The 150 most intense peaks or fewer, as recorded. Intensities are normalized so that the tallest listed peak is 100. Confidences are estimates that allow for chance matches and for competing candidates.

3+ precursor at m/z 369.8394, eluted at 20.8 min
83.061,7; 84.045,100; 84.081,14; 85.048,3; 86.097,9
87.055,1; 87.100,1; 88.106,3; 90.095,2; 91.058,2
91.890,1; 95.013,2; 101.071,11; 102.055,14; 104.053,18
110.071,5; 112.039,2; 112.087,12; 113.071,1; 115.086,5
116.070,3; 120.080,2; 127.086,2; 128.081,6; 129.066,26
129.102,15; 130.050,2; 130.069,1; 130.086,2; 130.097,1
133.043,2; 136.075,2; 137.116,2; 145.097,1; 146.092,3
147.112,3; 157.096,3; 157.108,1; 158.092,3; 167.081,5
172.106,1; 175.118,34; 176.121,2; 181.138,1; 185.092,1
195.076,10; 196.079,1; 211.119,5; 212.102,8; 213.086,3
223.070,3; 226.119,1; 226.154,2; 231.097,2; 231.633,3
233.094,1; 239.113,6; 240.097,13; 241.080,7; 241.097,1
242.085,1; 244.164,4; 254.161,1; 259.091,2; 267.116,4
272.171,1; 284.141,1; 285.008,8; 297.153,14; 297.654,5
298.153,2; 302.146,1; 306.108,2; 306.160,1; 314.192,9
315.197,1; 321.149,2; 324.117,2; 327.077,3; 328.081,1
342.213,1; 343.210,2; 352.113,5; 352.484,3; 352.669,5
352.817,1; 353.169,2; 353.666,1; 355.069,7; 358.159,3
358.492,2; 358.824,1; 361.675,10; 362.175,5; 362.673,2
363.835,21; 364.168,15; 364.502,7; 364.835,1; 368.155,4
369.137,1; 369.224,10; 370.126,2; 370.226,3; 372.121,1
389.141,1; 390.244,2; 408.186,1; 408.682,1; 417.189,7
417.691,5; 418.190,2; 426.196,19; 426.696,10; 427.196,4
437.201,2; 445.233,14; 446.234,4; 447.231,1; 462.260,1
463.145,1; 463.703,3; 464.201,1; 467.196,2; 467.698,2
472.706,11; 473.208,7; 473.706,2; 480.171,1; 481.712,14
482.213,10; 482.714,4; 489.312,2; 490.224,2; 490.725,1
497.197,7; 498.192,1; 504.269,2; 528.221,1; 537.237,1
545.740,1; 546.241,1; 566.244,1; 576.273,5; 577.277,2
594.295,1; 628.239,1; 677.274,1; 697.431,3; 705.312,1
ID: QQEEMMRR (near certain, 99%)
PTMs: none; Chemical formula: C42H74N16O15S2; Matched intensity: 59%; Cleavages seen: 6 of 7; Protein match: Non-POU domain-containing octamer-binding protein (NONO, Q15233); Protein positions: 358-365; Species: Homo sapiens; Measured neutral mass: 1106.496 Da; Stretches of unproven order: M6-R7
Matched peaks: imm. E-H2O (84.045), imm. E-H2O 13C (85.048), a1 (101.071), imm. E (102.055), imm. M (104.053), imm. R-NH3 (112.087), y1-H2O (157.108), y1-NH3 (158.092), y1 (175.118), y1 13C (176.121), y3^2+ (231.633), b2-H2O (239.113), b2-NH3 (240.097), y4^2+ (297.153), y4^2+ 13C (297.654), y4^2+ 13C2 (298.153), y2-NH3 (314.192), y2-NH3 13C (315.197), y5-H2O^2+ (352.669), y5-H2O^2+ 13C (353.169), y5^2+ (361.675), y5^2+ 13C (362.175), p-H2O^3+ (363.835), p-H2O^3+ 13C (364.168), p-H2O^3+ 13C2 (364.502), p-H2O^3+ 13C3 (364.835), b3-H2O (368.155), y6-H2O^2+ (417.189), y6-H2O^2+ 13C (417.691), y6-H2O^2+ 13C2 (418.190), y6^2+ (426.196), y6^2+ 13C (426.696), y6^2+ 13C2 (427.196), y3-NH3 (445.233), y3-NH3 13C (446.234), y3 (462.260), b7^2+ (467.196), b7^2+ 13C (467.698), y7-NH3^2+ (481.712), y7-NH3^2+ 13C (482.213), y7-NH3^2+ 13C2 (482.714), y7^2+ (490.224), y7^2+ 13C (490.725), b4-H2O (497.197), y4-NH3 (576.273), y4-NH3 13C (577.277), b5-H2O (628.239), y5-NH3 (705.312)

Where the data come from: The sample material stems from Homo sapiens. Recorded for this sample: material: cultured cells; fraction: HILIC fraction 13. Cleavage enzyme: trypsin. The peptide ions were fragmented by HCD.